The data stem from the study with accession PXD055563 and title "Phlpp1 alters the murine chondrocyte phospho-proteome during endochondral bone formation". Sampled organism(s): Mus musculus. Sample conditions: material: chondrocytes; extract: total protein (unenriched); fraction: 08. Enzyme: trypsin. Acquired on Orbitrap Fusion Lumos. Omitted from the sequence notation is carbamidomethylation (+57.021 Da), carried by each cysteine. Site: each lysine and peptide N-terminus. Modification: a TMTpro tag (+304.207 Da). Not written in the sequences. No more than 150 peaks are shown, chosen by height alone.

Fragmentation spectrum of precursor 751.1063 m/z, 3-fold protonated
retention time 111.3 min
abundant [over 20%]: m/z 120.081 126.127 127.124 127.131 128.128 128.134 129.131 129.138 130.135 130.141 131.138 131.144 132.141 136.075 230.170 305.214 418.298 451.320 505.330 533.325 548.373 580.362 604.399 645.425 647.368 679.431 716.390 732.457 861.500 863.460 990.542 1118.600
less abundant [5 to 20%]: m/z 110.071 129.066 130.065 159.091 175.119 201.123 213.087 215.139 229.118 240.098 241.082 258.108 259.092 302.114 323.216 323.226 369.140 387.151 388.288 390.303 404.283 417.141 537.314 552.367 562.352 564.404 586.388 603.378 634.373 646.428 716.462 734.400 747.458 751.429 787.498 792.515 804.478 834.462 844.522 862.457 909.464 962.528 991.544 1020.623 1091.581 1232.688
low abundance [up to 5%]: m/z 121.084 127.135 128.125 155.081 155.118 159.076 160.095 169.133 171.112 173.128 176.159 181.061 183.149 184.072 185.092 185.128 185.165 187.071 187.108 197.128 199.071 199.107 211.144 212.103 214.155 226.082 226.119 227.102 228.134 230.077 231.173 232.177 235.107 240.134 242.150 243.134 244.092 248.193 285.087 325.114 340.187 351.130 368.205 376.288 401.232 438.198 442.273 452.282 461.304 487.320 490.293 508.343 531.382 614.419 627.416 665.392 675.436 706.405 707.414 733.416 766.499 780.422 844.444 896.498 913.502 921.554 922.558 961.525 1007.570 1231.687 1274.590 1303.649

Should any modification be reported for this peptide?
Modifications to report: none.

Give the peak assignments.
y_1 +K 451.320 | y_2 +E 580.362 | y_3 +V 679.431 | y_4 +L 792.515 | y_5 +E 921.554 | y_6 +V 1020.623 | b_1 +V 404.283 | b_2 +T 505.330 | b_3 +V 604.399 | b_4 +Q 732.457 | b_5 +E 861.500 | b_6 +E 990.542 | b_7 +Q 1118.600 | b_8 +I 1231.687 | y_2-H2O 562.352 | b_2-H2O 487.320 | b_3-H2O 586.388 | a_1 376.288 | int. QEE-H2O 369.140 | int. QEE 387.151 | cleaved tag 305.214 | reporter ion 126.127 | reporter ion 127.124 | reporter ion 127.131 | reporter ion 127.135 | reporter ion 128.125 | reporter ion 128.128 | reporter ion 128.134 | reporter ion 129.131 | reporter ion 129.138 | reporter ion 130.135 | reporter ion 130.141 | reporter ion 131.138 | reporter ion 131.144 | reporter ion 132.141 | y_5 iso1 922.558 | b_6 iso1 991.544

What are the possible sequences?
VTVQEEQIVELVEK
Assignment confidence: 99%
Could also be: none close

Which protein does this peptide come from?
Kinesin-like protein KIF11 (Kif11, Q6P9P6), residues 411 to 424.